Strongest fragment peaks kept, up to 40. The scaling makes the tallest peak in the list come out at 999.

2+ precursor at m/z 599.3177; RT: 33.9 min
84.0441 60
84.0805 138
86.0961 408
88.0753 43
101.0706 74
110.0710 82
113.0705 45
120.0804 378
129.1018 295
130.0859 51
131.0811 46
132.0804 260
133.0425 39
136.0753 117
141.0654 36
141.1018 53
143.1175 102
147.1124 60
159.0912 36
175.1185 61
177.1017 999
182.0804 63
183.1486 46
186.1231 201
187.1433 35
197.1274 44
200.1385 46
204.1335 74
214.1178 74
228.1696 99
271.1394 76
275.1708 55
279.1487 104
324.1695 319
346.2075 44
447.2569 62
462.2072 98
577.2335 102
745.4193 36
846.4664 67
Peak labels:
147.1124 y1+
204.1335 y2+
275.1708 y3+
346.2075 y4+
447.2569 y5+
745.4193 y8+
846.4664 y9+
129.1018 y1-H2O+
130.0859 y1-NH3+
186.1231 y2-H2O+
177.1017 a1+
324.1695 a2+
84.0441 immonium Q-NH3
84.0805 immonium K-NH3
86.0961 immonium L/I
101.0706 immonium Q
120.0804 immonium F
Hits:
- (cam)-FFTGQITAAGK: moderate, 75%
- other: very low, 25%
Neutral mass: 1196.621 Da

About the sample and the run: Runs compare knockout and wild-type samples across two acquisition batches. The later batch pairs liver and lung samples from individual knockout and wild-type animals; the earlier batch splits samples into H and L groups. Proteolysis: trypsin. MS/MS fragmentation: HCD.